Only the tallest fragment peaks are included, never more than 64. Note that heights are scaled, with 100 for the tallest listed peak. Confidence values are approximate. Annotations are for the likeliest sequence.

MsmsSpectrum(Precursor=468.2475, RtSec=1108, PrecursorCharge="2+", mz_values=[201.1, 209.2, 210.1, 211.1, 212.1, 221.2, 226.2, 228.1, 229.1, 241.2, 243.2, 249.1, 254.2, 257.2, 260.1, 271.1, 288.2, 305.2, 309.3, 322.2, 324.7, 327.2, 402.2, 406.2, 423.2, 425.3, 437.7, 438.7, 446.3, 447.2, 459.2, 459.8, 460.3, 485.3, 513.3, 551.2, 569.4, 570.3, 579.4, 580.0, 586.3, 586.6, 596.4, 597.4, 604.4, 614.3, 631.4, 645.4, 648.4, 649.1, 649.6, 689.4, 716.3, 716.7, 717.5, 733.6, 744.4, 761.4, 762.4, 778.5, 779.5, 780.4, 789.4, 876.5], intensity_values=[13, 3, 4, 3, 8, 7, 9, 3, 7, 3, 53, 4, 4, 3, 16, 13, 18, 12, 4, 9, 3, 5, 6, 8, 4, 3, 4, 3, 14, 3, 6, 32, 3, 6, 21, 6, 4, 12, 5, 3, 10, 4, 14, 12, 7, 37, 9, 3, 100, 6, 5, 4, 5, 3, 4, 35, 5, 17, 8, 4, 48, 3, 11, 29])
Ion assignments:
mz,ion
322.2,y2 +FR
423.2,y3 +T
551.2,y4 +Q
648.4,y5 +P
324.7,y5^2
779.5,y6 +M
288.2,b2 +RM
513.3,b4 +PQ
614.3,b5 +T
761.4,b6 +F
305.2,y2-17
406.2,y3-17
631.4,y5-17
271.1,b2-17
596.4,b5-18
744.4,b6-17
260.1,a2
485.3,a4
780.4,y6+i
Match: RMPQTFR
Confidence in the match: confident, 99%
Mods: none; Molecular formula: C40H66N14O10S; Monoisotopic mass: 934.4807 Da; Error: -0.3 ppm; Intensity explained: 48%; Bond coverage: 6 of 6; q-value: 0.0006; From protein: Dual specificity tyrosine-phosphorylation-regulated kinase 1A (DYRK1A, Q13627); Protein positions: 80-86; Organism: Homo sapiens; Measured neutral mass: 934.480 Da; Order taken from the database: none

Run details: The origin of the sample is Homo sapiens. Experimental condition: method: Orbitrap Fusion Lumos, label-free. The proteins were cleaved with trypsin. Method used for fragmentation: HCD. Fragment tolerance: 0.5 m/z.